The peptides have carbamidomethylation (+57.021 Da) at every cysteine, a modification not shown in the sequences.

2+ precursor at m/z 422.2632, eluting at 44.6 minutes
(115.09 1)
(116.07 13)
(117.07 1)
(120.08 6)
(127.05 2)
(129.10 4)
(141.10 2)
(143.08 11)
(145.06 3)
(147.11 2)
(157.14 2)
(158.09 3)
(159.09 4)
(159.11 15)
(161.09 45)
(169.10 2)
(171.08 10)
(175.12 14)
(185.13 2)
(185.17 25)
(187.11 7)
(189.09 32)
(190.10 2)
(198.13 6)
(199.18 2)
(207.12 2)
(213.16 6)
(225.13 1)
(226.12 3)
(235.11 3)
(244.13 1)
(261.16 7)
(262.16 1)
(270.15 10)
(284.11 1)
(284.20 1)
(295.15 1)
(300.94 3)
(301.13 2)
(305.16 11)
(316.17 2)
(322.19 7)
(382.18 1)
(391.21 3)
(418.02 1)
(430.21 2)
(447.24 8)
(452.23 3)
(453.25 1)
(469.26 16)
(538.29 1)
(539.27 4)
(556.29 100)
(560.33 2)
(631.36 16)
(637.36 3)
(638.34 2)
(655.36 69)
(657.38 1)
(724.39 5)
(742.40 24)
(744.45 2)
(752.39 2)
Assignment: VIAIWNK
Est. probability: 90%
Next best: none
PTMs: none
Molecular formula: C41H66N10O9
Theoretical neutral mass: 842.5014 Da
Intensity explained: 15%
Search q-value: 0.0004
Protein match: DNA-directed RNA polymerase subunit beta' (rpoC, A0AAW9JXY1)
Species: Carnobacterium maltaromaticum
Precursor neutral mass: 842.512 Da
Annotation:
129.10 y1-H2O
147.11 y1
159.09 Imm-W
185.17 a2
213.16 b2
244.13 y2-NH3
261.16 y2
284.20 b3
430.21 y3-NH3
447.24 y3
560.33 y4
631.36 y5
744.45 y6
Looks chimeric with: TSVSFFR, charge 2, m/z 422.23; its peaks: y1 175.12, b2 189.09, y2 322.19, y3 469.26, y4 556.29, y5 655.36, y6 742.40

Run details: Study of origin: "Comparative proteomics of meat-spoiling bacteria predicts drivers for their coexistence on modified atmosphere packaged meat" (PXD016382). Experimental condition: material: bacterial cells; medium: meat simulation medium; time: exponential growth phase. Protein digestion was performed with trypsin. Spectra were acquired by HCD fragmentation; the instrument was Q Exactive HF-X.